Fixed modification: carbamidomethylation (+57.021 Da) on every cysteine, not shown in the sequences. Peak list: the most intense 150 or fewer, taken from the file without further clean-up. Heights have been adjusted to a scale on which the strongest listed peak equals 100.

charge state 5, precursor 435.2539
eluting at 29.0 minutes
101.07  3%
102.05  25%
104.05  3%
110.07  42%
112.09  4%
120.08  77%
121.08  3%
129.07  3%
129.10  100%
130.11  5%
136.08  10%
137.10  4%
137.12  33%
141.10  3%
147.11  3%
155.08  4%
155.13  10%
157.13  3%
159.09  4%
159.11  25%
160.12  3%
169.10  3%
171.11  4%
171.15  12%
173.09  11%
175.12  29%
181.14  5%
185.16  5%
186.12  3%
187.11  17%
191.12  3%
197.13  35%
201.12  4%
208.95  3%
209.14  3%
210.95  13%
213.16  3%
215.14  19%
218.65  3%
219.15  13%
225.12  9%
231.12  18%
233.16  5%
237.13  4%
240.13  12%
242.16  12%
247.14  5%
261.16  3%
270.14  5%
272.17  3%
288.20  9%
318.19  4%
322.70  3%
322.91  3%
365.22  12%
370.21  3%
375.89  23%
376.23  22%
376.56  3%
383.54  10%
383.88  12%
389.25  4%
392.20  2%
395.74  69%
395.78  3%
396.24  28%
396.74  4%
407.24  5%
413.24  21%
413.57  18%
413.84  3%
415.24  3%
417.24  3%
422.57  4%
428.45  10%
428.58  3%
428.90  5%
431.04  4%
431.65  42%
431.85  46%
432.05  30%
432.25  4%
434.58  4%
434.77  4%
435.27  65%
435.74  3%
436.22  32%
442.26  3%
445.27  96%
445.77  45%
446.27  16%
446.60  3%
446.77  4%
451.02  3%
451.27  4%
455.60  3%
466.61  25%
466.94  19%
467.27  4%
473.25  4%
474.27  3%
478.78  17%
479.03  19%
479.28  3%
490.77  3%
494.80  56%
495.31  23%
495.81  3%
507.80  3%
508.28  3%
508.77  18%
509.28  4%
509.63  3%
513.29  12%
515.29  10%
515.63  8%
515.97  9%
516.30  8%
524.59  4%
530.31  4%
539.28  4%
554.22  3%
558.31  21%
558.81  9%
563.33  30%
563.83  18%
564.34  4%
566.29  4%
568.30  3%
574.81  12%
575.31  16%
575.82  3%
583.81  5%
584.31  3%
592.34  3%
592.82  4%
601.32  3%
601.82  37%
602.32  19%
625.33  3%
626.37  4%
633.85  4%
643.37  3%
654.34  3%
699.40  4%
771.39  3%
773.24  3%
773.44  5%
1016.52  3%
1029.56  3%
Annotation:
175.12	y1 +R
530.31	y4 +AQR
215.14	y5^3+ +I
395.74	y6^2+ +F
445.27	y7^2+ +V
494.80	y8^2+ +V
563.33	y9^2+ +H
375.89	y9^3+
699.40	y12^2+ +SGK
466.61	y12^3+
592.82	b10^2+
428.58	b11^3+ +V
442.26	y3-NH3
513.29	y4-NH3
626.37	y5-NH3
773.44	y6-NH3
225.12	b2-H2O
1029.56	b9-H2O
515.29	b9-H2O^2+
583.81	b10-H2O^2+
102.05	a1
431.65	prec-H2O^5+
431.85	prec-NH3^5+
186.12	int GK
209.14	int HV-CO
219.15	int VF-CO
233.16	int FI-CO
237.13	int HV
247.14	int VF
261.16	int FI
101.07	Imm-Q
110.07	Imm-H
112.09	Imm-R-NH3
120.08	Imm-F
121.08	Imm-F M+1
376.23	y9^3+ M+1
376.56	y9^3+ M+2
396.24	y6^2+ M+1
396.74	y6^2+ M+2
432.05	prec-NH3^5+ M+1
432.25	prec-NH3^5+ M+2
445.77	y7^2+ M+1
446.27	y7^2+ M+2
466.94	y12^3+ M+1
467.27	y12^3+ M+2
495.31	y8^2+ M+1
495.81	y8^2+ M+2
563.83	y9^2+ M+1
584.31	b10-H2O^2+ M+1
Match: ELEKKFSGKHVVFIAQRR [strong]
Modifications: none
Elemental formula: C99H162N30O25
Mass error: +0.2 ppm
Share of listed intensity explained: 50%
Backbone bonds with an ion: 8 of 17
Precursor neutral mass: 2171.233 Da

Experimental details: Material from Homo sapiens was analysed. Recorded for this sample: material: cell lysate; method: SILAC, Q Exactive; silac pair: MCF-10A vs MCF-7. Proteins were subjected to digestion with trypsin. The method of fragmentation was HCD.